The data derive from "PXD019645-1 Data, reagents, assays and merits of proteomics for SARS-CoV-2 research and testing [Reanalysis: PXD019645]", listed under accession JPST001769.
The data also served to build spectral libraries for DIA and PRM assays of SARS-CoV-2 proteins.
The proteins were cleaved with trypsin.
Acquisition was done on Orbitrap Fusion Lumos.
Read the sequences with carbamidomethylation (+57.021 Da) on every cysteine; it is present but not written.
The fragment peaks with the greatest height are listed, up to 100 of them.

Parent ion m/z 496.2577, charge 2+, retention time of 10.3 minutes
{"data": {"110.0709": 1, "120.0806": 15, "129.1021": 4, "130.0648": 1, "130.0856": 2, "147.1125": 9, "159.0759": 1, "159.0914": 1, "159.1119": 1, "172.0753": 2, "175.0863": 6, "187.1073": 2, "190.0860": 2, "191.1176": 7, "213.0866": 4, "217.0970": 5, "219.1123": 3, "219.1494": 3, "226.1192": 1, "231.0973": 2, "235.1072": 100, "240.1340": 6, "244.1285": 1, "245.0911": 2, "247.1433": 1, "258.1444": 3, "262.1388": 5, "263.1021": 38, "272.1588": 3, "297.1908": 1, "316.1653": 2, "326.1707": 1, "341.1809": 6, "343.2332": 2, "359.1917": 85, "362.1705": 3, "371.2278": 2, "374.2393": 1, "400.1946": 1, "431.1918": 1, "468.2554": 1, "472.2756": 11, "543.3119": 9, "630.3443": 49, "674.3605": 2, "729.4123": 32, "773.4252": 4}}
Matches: {"DFVSALPDK": "confident"}
Chemical formula: C45H70N10O15
Precursor error: -1.4 ppm
Bonds covered: 7 of 8
Stretches of unproven order: D1-F2
Labelled peaks: 147.11 = y1 +K, 262.14 = y2 +D, 359.19 = y3 +P, 472.28 = y4 +L, 543.31 = y5 +A, 272.16 = y5²⁺, 630.34 = y6 +S, 729.41 = y7 +V, 263.10 = b2 +DF, 362.17 = b3 +V, 129.10 = y1-H2O, 130.09 = y1-NH3, 244.13 = y2-H2O, 341.18 = y3-H2O, 245.09 = b2-H2O, 431.19 = b4-H2O, 235.11 = a2, 159.08 = internal-SA, 159.11 = internal-VS-CO, 187.11 = internal-VS, 213.09 = internal-PD, 219.15 = internal-FV-CO, 240.13 = internal-VSA-H2O, 247.14 = internal-FV, 258.14 = internal-VSA, 326.17 = internal-LPD, 371.23 = internal-VSAL, 120.08 = imm F